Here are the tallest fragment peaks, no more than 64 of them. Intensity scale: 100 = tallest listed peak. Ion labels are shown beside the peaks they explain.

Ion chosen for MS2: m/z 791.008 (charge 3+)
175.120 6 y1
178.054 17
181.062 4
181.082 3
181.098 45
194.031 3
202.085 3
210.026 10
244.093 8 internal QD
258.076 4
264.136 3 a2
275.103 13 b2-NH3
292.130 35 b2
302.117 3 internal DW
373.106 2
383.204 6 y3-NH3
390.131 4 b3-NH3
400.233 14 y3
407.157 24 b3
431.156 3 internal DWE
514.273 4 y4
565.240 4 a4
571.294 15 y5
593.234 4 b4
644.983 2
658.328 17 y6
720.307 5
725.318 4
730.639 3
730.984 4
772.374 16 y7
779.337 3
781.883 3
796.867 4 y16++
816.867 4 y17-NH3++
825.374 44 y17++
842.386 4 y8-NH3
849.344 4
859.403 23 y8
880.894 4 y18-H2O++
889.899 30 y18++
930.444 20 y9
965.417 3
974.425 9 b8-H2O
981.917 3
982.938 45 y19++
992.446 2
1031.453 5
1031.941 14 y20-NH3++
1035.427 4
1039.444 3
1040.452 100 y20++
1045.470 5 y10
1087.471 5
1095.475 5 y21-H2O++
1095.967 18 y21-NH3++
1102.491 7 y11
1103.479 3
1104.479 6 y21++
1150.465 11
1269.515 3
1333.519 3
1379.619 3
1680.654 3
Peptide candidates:
1. YQDWEGGRGGYGDASNSGNPQR, 0.99
PTMs: none
Formula: C98H139N33O37
Calculated monoisotopic mass: 2370.0010 Da
Matched intensity: 76%
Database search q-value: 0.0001
Residues whose order the peaks leave open: G7-Y11, P20-Q21

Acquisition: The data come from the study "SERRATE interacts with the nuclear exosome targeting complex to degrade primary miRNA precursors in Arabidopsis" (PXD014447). Material from Arabidopsis thaliana was analysed. Protein cleavage by trypsin. Note that the instrument was Q Exactive.